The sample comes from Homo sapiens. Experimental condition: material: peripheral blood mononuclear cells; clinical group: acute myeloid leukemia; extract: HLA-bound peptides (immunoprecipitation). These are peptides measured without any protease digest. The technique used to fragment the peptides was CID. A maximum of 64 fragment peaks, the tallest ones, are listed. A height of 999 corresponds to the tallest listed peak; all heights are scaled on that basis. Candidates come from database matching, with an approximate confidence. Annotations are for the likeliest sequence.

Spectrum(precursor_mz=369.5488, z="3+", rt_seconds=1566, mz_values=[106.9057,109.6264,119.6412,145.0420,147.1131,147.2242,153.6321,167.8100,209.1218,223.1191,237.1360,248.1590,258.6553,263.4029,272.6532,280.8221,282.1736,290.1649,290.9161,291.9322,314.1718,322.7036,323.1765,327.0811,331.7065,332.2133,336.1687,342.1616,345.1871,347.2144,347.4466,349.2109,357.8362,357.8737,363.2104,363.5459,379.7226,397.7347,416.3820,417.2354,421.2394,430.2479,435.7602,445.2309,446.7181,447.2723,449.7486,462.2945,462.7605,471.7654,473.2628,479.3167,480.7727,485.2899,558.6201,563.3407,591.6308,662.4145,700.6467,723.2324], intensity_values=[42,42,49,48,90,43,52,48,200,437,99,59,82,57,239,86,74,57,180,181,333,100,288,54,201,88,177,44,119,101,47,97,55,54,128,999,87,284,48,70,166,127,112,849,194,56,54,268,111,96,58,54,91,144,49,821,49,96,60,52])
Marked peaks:
| m/z | ion |
|---|---|
| 147.1131 | y1 +K |
| 248.1590 | y2 +T |
| 349.2109 | y3 +T |
| 462.2945 | y4 +I |
| 563.3407 | y5 +T |
| 282.1736 | y5++ |
| 662.4145 | y6 +V |
| 331.7065 | y6++ |
| 435.7602 | y8++ +AH |
| 485.2899 | y9++ +V |
| 237.1360 | b2 +HV |
| 445.2309 | b4 +AH |
| 223.1191 | b4++ |
| 272.6532 | b5++ +V |
| 323.1765 | b6++ +T |
| 379.7226 | b7++ +I |
| 430.2479 | b8++ +T |
| 480.7727 | b9++ +T |
| 322.7036 | y6-H2O++ |
| 290.1649 | b3-H2O |
| 314.1718 | b6-H2O++ |
| 421.2394 | b8-H2O++ |
| 471.7654 | b9-H2O++ |
| 417.2354 | a4 |
| 363.5459 | precursor-H2O+++ |
Potential peptides: {"HVAHVTITTK": "99%"}
Modified residues: none | Chemical formula: C49H83N15O14 | Intensity explained: 66% | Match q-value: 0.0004 | Protein: DNA mismatch repair protein Mlh1 (MLH1, P40692) | Protein's organism: Homo sapiens | Observed mass: 1105.625 Da | Order not fixed by the main ion series: A3-H4